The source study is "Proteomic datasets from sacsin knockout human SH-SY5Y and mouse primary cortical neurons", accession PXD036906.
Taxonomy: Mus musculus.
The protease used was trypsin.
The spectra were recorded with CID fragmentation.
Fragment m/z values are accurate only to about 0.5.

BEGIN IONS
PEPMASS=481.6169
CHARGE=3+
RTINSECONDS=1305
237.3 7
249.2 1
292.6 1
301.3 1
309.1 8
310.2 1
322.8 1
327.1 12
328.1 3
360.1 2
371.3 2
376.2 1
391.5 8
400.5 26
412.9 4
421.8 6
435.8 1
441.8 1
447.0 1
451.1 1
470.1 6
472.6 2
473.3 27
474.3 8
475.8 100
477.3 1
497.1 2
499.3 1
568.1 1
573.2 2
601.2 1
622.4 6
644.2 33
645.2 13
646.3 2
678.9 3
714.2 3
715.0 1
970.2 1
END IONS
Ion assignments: 473.3 y2 +PK(tmt) | 237.3 y2++ | 400.5 y5++ +PTQ | 644.2 b6 | 371.3 b7++ +P | 421.8 b8++ +T | 412.9 b8-H2O++ | 475.8 precursor-H2O+++ | 474.3 y2 M+1 | 645.2 b6 M+1
Suggested sequence: (tmt)-AGGSAAPTQPK(tmt)
Estimated confidence: 99%
Error: -0.4 ppm | Matched intensity: 75% | Source protein: H1.10 linker histone (H1f10, A0A991ENW0) | Protein positions: 75-85 | Order not shown by the fragments: A1-A6, P10-K11